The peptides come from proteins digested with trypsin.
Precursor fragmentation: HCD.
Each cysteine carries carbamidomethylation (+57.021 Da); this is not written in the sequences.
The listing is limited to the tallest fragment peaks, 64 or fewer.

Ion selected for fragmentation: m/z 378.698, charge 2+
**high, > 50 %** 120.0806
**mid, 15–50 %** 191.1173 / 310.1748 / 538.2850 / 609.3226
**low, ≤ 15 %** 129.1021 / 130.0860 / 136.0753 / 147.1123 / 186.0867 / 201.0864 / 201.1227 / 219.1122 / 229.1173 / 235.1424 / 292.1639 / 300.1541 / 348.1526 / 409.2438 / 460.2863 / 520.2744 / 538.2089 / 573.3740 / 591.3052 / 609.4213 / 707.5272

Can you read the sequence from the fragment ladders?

Neutral mass 755.381 Da (precursor m/z 378.698, 2+).

Start at 19.018 (water plus a proton) and follow the y series from the C-terminus:
y1 147.1123: +128.0945 = K
y2 310.1748: +163.0625 = Y
y3 409.2438: +99.0690 = V
y4 538.2850: +129.0412 = E
y5 609.3226: +71.0376 = A
From: last y ion; to: whole peptide (MH+); difference: 147.07 = F

The b ladder begins at 1.007 (a proton) and is read from the N-terminus:
b2 219.1122: +218.1049 = a mass that would fit A + F
b3 348.1526: +129.0404 = E
MH+ - H2O - last b ion: 390.23 = a gap, not read here

Matched to FAEVYK, 755.385 Da calc.

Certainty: 99%
Annotation:
120.0806: F immonium
129.1021: y1-H2O
130.0860: y1-NH3
136.0753: Y immonium
147.1123: y1
191.1173: a2
201.0864: int(AE)
201.1227: int(EV-CO)
219.1122: b2
229.1173: int(EV)
292.1639: y2-H2O
300.1541: int(AEV)
310.1748: y2
348.1526: b3
409.2438: y3
520.2744: y4-H2O
538.2850: y4
609.3226: y5